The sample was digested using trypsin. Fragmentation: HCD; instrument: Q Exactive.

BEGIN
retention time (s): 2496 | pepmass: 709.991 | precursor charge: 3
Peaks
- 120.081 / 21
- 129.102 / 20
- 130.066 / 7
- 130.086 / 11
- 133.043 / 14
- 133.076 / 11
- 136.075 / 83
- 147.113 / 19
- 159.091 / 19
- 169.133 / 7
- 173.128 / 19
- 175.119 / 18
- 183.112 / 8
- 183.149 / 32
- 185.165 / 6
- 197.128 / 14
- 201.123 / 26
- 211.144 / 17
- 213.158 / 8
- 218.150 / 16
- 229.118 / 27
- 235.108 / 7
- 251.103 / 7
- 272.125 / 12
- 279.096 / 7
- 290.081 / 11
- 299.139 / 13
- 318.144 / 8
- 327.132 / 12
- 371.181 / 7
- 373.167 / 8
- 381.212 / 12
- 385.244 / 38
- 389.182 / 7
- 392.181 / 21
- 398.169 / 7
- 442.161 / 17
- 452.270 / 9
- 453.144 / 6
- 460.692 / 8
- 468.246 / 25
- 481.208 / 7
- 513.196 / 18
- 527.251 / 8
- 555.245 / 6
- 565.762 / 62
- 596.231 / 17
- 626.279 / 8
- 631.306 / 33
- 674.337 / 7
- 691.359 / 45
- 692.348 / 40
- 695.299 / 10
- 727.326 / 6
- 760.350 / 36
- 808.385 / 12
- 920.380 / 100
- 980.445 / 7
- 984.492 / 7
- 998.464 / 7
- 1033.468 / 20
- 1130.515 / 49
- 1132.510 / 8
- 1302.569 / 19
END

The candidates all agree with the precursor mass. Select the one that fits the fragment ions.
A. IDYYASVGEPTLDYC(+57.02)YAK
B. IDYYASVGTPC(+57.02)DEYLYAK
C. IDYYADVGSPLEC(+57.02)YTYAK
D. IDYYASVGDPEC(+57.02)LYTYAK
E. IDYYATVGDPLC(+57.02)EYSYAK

(E)
Matched b and y fragment ions: 11 for A, 7 for B, 7 for C, 7 for D and 17 for E.

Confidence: 99%
Ions assigned: 129.10 y_1-H2O; 130.09 y_1-NH3; 133.04 imm C(cam); 136.08 imm Y; 147.11 y_1; 183.15 int(PL-CO); 201.12 a_2; 211.14 int(PL); 218.15 y_2; 229.12 b_2; 235.11 int(YA); 251.10 int(YS); 272.13 int(VGD); 279.10 int(DY); 290.08 int(C(+57.02)E); 299.14 int(YY-CO); 327.13 int(YY); 381.21 y_3; 392.18 b_3; 398.17 int(YYA); 442.16 int(DYY); 453.14 int(C(+57.02)EY); 460.69 y_7++; 468.25 y_4; 513.20 int(DYYA); 527.25 a_4; 555.25 b_4; 565.76 y_9++; 626.28 b_5; 631.31 y_5; 727.33 b_6; 760.35 y_6; 808.39 b_7-H2O; 920.38 y_7; 980.45 b_9-H2O; 1033.47 y_8; 1130.52 y_9; 1302.57 y_11